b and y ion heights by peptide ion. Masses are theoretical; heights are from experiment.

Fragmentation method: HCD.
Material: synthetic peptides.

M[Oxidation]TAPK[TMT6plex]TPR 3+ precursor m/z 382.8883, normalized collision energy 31
175.1190=18 "y1" / 249.0903=8 "b2" / 272.1717=14 "y2" / 365.7423=14 "y4(2+)" / 373.2194=16 "y3" / 414.2687=100 "y5(2+)" / 438.2466=1 "b6(2+)" / 449.7872=42 "y6(2+)" /
500.3111=17 "y7(2+)"

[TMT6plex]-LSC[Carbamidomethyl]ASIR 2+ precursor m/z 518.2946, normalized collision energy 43
175.1190=100 "y1" / 288.2030=9 "y2" / 343.2543=26 "b1" / 375.2350=6 "y3" / 430.2863=21 "b2" / 446.2722=9 "y4" / 590.3170=50 "b3" / 606.3028=8 "y5" /
661.3541=50 "b4" / 693.3348=31 "y6" / 748.3861=55 "b5"

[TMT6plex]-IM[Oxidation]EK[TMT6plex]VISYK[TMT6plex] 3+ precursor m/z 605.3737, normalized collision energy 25
343.2543=33 "b1" / 538.3329=67 "b5(2+)" / 539.3391=33 "y2" / 594.8749=100 "b6(2+)" / 598.3943=67 "y6(2+)" / 626.3711=67 "y3" / 736.4333=67 "y8(2+)" / 739.4551=67 "y4"

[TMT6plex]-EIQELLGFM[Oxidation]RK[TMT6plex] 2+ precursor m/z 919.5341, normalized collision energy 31
359.2128=100 "b1" / 376.2757=100 "y1" / 472.2969=50 "b2" / 729.3980=100 "b4" / 740.4314=50 "y10(2+)" / 842.4821=100 "b5" / 883.5021=50 "y5" / 955.5662=100 "b6"

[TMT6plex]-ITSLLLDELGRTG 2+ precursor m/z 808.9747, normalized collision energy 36
177.0870=8 "y2" / 333.1881=3 "y3" / 343.2543=58 "b1" / 390.2096=6 "y4" / 444.3019=25 "b2" / 503.2936=34 "y5" / 531.3340=32 "b3" / 632.3362=100 "y6" /
644.4180=41 "b4" / 720.9348=34 "b11(2+)" / 747.3632=13 "y7" / 757.5021=56 "b5" / 860.4472=16 "y8" / 870.5862=18 "b6" / 973.5313=19 "y9" / 985.6131=53 "b7" /
1086.6154=9 "y10" / 1114.6558=26 "b8" / 1173.6473=20 "y11" / 1227.7397=5 "b9" / 1274.6951=57 "y12" / 1284.7612=4 "b10"

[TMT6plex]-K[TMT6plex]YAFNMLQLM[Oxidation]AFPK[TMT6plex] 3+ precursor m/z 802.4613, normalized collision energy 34
237.1679=3 "y2(2+)" / 294.2177=1 "b1(2+)" / 375.7494=1 "b2(2+)" / 376.2757=18 "y1" / 411.2679=5 "b3(2+)" / 473.3285=100 "y2" / 484.8021=5 "b4(2+)" / 541.8236=32 "b5(2+)" /
587.4281=4 "b1" / 607.3438=43 "b6(2+)" / 620.3969=19 "y3" / 663.8859=31 "b7(2+)" / 691.4340=19 "y4" / 719.3934=3 "y10(2+)" / 727.9152=52 "b8(2+)" / 750.4915=2 "b2" /
784.4572=18 "b9(2+)" / 821.5286=2 "b3" / 838.4694=7 "y5" / 857.9749=6 "b10(2+)" / 893.4934=3 "b11(2+)" / 951.5535=4 "y6" / 968.5970=2 "b4" / 1079.6121=2 "y7" /
1082.6399=3 "b5" / 1213.6804=3 "b6" / 1326.7644=4 "b7" / 1454.8230=2 "b8"

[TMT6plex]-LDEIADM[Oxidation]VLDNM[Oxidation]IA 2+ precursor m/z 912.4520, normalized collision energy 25
464.2173=17 "y4" / 587.3238=17 "b3" / 692.3284=17 "y6" / 700.4079=39 "b4" / 771.4450=28 "b5" / 886.4719=33 "b6" / 1033.5073=44 "b7" / 1132.5757=72 "b8" /
1245.6598=100 "b9" / 1360.6868=44 "b10" / 1474.7297=22 "b11"